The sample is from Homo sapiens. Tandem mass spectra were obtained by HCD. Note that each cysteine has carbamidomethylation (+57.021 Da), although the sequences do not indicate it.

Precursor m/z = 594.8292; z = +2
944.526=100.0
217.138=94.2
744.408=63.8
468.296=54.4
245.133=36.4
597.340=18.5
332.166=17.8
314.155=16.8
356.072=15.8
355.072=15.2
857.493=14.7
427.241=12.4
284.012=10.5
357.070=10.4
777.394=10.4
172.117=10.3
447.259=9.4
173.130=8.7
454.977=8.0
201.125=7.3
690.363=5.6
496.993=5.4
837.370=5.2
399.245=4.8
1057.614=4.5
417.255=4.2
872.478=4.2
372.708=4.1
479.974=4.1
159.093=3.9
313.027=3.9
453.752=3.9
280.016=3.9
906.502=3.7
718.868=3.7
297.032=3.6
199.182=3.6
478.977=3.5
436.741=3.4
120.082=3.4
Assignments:
468.296  y4
597.340  y5
744.408  y6
372.708  y6++
857.493  y7
944.526  y8
1057.614  y9
245.133  b2
332.166  b3
314.155  b3-H2O
427.241  b4-H2O
217.138  a2
173.130  internal IS-CO
201.125  internal IS
120.082  Imm-F
Candidate: MISIFEPPVR
Estimated probability: 99%
Other candidates: none found
Modified residues: none; Molecular formula: C55H89N13O14S; Monoisotopic mass: 1187.6373 Da; Intensity explained: 74%; Protein: EF-hand domain-containing protein 1 (EFHC1, Q5JVL4); Residues: 448-457; Measured neutral mass: 1187.644 Da